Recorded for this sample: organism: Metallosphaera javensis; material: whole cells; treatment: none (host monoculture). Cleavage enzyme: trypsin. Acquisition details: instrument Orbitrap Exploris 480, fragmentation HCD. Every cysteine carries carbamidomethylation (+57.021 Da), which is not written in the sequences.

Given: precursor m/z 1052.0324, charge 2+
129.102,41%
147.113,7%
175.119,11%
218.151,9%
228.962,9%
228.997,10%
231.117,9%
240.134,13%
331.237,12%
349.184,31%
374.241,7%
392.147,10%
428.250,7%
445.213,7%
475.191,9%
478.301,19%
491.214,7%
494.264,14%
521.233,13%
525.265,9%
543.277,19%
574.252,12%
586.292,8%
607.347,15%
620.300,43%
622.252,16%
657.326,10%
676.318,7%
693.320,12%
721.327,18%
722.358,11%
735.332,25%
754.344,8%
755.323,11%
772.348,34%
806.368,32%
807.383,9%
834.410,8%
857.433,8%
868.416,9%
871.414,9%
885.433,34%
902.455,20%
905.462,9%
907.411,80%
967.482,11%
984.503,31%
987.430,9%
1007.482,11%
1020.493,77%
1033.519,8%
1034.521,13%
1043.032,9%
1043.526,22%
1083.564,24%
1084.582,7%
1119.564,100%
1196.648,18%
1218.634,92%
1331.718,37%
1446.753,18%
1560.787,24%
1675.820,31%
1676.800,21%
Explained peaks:
175.119 y1 +R
349.184 y3 +SS
521.233 y5 +GD
620.300 y6 +V
735.332 y7 +D
806.368 y8 +A
907.411 y9 +T
1020.493 y10 +I
1119.564 y11 +V
1218.634 y12 +V
1331.718 y13 +I
1446.753 y14 +D
1560.787 y15 +N
1675.820 y16 +D
902.455 y17 2+ +K
428.250 b4
543.277 b5 +D
657.326 b6 +N
772.348 b7 +D
885.433 b8 +I
984.503 b9 +V
1083.564 b10 +V
1196.648 b11 +I
525.265 b5-H2O
754.344 b7-H2O
755.323 b7-NH3
868.416 b8-NH3
967.482 b9-NH3
857.433 a8
1043.032 parent-H2O 2+
1043.526 parent-NH3 2+
Likeliest peptide: LGEKDNDIVVITADVGDSSR (prob. 0.99)
Modified residues: none; Theoretical neutral mass: 2102.0491 Da; Precursor mass error: +0.5 ppm; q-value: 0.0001; Measured neutral mass: 2102.050 Da; Residues the ladder does not order: L1-E3, G16-D17